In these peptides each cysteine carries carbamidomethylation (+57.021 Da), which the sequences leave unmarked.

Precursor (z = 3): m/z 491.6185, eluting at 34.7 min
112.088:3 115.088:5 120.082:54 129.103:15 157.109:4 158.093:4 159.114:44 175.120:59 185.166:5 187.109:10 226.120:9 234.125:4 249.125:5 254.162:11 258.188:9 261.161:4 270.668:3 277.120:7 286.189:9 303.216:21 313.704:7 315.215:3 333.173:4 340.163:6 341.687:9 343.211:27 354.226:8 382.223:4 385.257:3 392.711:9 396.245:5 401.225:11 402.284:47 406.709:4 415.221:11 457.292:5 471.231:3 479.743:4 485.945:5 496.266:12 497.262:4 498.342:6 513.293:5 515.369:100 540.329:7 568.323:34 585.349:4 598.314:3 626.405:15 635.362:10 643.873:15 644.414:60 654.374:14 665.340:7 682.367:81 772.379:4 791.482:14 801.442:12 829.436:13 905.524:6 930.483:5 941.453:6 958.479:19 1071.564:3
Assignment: SVRPQNFELVKR (99%)
Calculated mass: 1471.8259 Da
Mass error: +5.2 ppm
Bonds covered: 9 of 11
Taxon: Homo sapiens
Stretches of unproven order: S1-V2, P4-Q5
Ions assigned:
112.088 3 Imm-R-NH3
115.088 5 ?
120.082 54 Imm-F
129.103 15 ?
157.109 4 y1-H2O
158.093 4 y1-NH3
159.114 44 a2
175.120 59 y1
185.166 5 ?
187.109 10 b2
226.120 9 internal PQ
234.125 4 ?
249.125 5 internal FE-CO
254.162 11 internal RP
258.188 9 y4²⁺
261.161 4 ?
270.668 3 ?
277.120 7 internal FE
286.189 9 y2-NH3
303.216 21 y2
313.704 7 y5-H2O²⁺
315.215 3 a3
333.173 4 b6-NH3²⁺
340.163 6 internal PQN
341.687 9 b6²⁺
343.211 27 b3
354.226 8 ?
382.223 4 internal RPQ
385.257 3 y3-NH3
392.711 9 ?
396.245 5 y6²⁺
401.225 11 ?
402.284 47 y3
406.709 4 b7-NH3²⁺
415.221 11 b7²⁺
457.292 5 ?
471.231 3 b8-NH3²⁺
479.743 4 b8²⁺
485.945 5 precursor-NH3³⁺
496.266 12 internal RPQN
497.262 4 ?
498.342 6 y4-NH3
513.293 5 ?
515.369 100 y4
540.329 7 a5
568.323 34 b5
585.349 4 ?
598.314 3 ?
626.405 15 y5-H2O
635.362 10 y10-NH3²⁺
643.873 15 y10²⁺
644.414 60 y5
654.374 14 a6
665.340 7 b6-NH3
682.367 81 b6
772.379 4 ?
791.482 14 y6
801.442 12 a7
829.436 13 b7
905.524 6 y7
930.483 5 a8
941.453 6 b8-NH3
958.479 19 b8
1071.564 3 b9

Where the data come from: Source organism: Homo sapiens. The proteins had been digested by trypsin. The method of fragmentation was HCD.